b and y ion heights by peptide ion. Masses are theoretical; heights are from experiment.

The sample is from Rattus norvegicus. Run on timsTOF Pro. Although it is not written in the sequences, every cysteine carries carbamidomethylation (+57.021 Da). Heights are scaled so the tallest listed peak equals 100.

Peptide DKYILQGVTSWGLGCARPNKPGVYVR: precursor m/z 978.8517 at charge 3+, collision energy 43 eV
244.129 83 b2
633.361 64 b5
761.419 41 b6
958.999 70 y17^2
1029.584 68 y9
1087.568 100 y20^2
1151.597 46 y21^2
1208.139 72 y22^2

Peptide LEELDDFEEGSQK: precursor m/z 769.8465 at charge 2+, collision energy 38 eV
243.134 81 b2
362.203 80 y3
372.177 99 b3
419.225 82 y4
548.267 57 y5
600.288 96 b5
677.310 72 y6
715.314 56 b6
824.378 55 y7
939.405 100 y8
991.425 56 b8
1054.432 76 y9
1167.516 37 y10
1296.559 70 y11

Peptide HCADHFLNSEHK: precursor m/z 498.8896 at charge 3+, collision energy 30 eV
284.172 44 y2
311.114 48 b5^2
364.190 44 y6^2
413.214 25 y3
441.190 63 b7^2
484.161 42 b4
498.211 36 b8^2
500.246 36 y4
541.727 53 b9^2
599.286 100 y10^2
606.249 39 b10^2
614.289 35 y5
621.220 53 b5
674.778 51 b11^2
679.301 40 y11^2
727.373 13 y6
768.288 6 b6
874.442 28 y7
1011.501 40 y8
1211.490 15 b10

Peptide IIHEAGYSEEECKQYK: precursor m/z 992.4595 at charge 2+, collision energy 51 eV
364.234 92 b3
438.235 64 y3
493.277 89 b4
564.314 70 b5
621.336 50 b6
726.360 12 y5
784.399 14 b7
855.403 43 y6
871.431 35 b8
984.445 100 y7
1113.488 50 y8
1129.516 66 b10
1420.605 32 y11
1491.642 52 y12

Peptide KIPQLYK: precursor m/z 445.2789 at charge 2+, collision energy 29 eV
423.260 40 y3
551.319 37 y4
580.382 70 b5
648.372 100 y5
743.445 22 b6
761.456 59 y6

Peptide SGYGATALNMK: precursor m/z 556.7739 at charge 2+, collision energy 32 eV
308.124 84 b3
365.146 75 b4
392.196 67 y3
436.183 41 b5
505.280 61 y4
537.230 42 b6
576.317 47 y5
677.365 71 y6
748.402 52 y7
805.424 100 y8
966.435 45 b10
968.487 34 y9
1025.508 22 y10

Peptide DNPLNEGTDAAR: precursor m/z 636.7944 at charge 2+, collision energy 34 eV
317.193 53 y3
432.220 50 y4
440.214 52 b4
533.268 21 y5
554.257 68 b5
590.289 64 y6
719.332 47 y7
833.375 100 y8
946.459 53 y9
1043.512 37 y10

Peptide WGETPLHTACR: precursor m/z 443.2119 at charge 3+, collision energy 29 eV
379.192 66 y6^2
406.187 75 y3
427.719 66 y7^2
507.234 100 y4
571.251 59 b5
571.275 77 y10^2
644.293 80 y5
757.377 38 y6
854.430 35 y7

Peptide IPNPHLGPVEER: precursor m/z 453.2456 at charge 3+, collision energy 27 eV
280.153 38 b5^2
304.162 45 y2
315.166 73 y5^2
325.187 78 b3
343.677 100 y6^2
365.206 73 b7^2
433.204 59 y3
468.749 65 y8^2
517.275 65 y9^2
532.273 38 y4
559.299 38 b5
574.296 55 y10^2
622.823 70 y11^2
629.325 69 y5
686.347 53 y6
729.404 17 b7
799.431 46 y7
936.490 69 y8
1033.542 17 y9

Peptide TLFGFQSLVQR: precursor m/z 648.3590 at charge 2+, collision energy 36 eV
402.246 28 y3
419.229 65 b4
515.330 92 y4
602.362 53 y5
730.421 41 y6
877.489 69 y7
934.510 55 y8
1081.579 100 y9

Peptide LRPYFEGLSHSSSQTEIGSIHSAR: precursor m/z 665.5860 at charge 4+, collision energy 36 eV
364.196 100 y7^2
420.738 45 y8^2
470.247 31 y4
530.309 28 b4
583.331 23 y5
643.328 29 y12^2
670.363 10 y6
677.377 20 b5
686.844 25 y13^2
687.844 5 b12^2
727.385 40 y7
730.360 37 y14^2
731.360 44 b13^2
795.389 31 b14^2
806.420 36 b6
840.469 15 y8
845.913 79 b15^2
863.441 11 b7
910.434 42 b16^2
969.511 25 y9
976.525 28 b8
995.487 17 b18^2
1063.557 11 b9
1070.559 17 y10

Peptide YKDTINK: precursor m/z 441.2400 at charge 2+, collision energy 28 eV
292.166 75 b2
374.240 83 y3
407.193 100 b3
475.287 64 y4
508.240 51 b4
590.314 76 y5
621.324 48 b5
718.409 75 y6
735.367 38 b6

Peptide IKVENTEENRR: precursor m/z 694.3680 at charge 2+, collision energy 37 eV
242.186 38 b2
331.220 28 y2
341.255 39 b3
445.263 88 y3
470.297 89 b4
574.306 75 y4
584.340 24 b5
685.388 13 b6
703.348 32 y5
804.396 72 y6
814.430 61 b7
918.439 82 y7
943.473 25 b8
1047.481 100 y8
1057.516 25 b9
1146.550 73 y9
1213.617 28 b10
1274.645 28 y10